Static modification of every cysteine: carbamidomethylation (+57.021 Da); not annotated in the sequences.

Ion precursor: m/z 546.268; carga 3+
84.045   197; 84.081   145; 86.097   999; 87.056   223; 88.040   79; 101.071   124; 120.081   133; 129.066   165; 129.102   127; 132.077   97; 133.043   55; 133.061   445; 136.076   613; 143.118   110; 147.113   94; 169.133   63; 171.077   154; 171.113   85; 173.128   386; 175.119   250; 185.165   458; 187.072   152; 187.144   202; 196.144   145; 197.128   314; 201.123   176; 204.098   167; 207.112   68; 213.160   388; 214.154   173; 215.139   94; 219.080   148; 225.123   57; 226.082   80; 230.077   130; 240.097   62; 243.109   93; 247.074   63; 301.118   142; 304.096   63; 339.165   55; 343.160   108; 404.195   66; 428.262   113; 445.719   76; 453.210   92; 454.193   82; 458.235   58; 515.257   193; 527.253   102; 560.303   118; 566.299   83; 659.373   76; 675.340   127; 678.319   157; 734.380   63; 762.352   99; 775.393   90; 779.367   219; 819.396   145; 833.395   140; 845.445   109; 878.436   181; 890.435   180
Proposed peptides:
* QINDLYACVRPCK	very high
PTMs: only the fixed ones | Formula: C69H113N21O21S2 | Calculated mass: 1635.7861 Da | Intensity explained: 39% | Observed mass: 1635.782 Da | Residues the ladder does not order: Q1-L5, P11-C12
Fragment matches:
84.045   197 <immonium Q-NH3>; 84.081   145 <immonium K-NH3>; 86.097   999 <immonium L/I>; 87.056   223 <immonium N>; 88.040   79 <immonium D>; 101.071   124 <a1>; 120.081   133 <n/a>; 129.066   165 <n/a>; 129.102   127 <y1-H2O>; 132.077   97 <n/a>; 133.043   55 <immonium C(cam)>; 133.061   445 <n/a>; 136.076   613 <immonium Y>; 143.118   110 <n/a>; 147.113   94 <y1>; 169.133   63 <n/a>; 171.077   154 <n/a>; 171.113   85 <n/a>; 173.128   386 <n/a>; 175.119   250 <n/a>; 185.165   458 <n/a>; 187.072   152 <n/a>; 187.144   202 <n/a>; 196.144   145 <n/a>; 197.128   314 <n/a>; 201.123   176 <n/a>; 204.098   167 <n/a>; 207.112   68 <n/a>; 213.160   388 <n/a>; 214.154   173 <a2>; 215.139   94 <n/a>; 219.080   148 <n/a>; 225.123   57 <b2-NH3>; 226.082   80 <n/a>; 230.077   130 <n/a>; 240.097   62 <n/a>; 243.109   93 <n/a>; 247.074   63 <n/a>; 301.118   142 <n/a>; 304.096   63 <n/a>; 339.165   55 <b3-NH3>; 343.160   108 <internal IND>; 404.195   66 <y3>; 428.262   113 <n/a>; 445.719   76 <y7(2+)>; 453.210   92 <b4-H2O>; 454.193   82 <b4-NH3>; 458.235   58 <n/a>; 515.257   193 <n/a>; 527.253   102 <y8(2+)>; 560.303   118 <y4>; 566.299   83 <b5-H2O>; 659.373   76 <y5>; 675.340   127 <n/a>; 678.319   157 <n/a>; 734.380   63 <n/a>; 762.352   99 <n/a>; 775.393   90 <n/a>; 779.367   219 <n/a>; 819.396   145 <y6>; 833.395   140 <n/a>; 845.445   109 <n/a>; 878.436   181 <n/a>; 890.435   180 <y7>

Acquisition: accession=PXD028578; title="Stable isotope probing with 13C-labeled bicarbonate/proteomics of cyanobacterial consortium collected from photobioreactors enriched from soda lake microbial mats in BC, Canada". Sample details: organism: cyanobacterial consortium (Candidatus Phormidium alkaliphilum with heterotrophic bacteria); material: cell pellet; treatment: 13C-bicarbonate (2% 13C); setting: stirred photobioreactor, 16:8 h light:dark. The peptides come from proteins digested with trypsin. Instrument and fragmentation method: Q Exactive, HCD.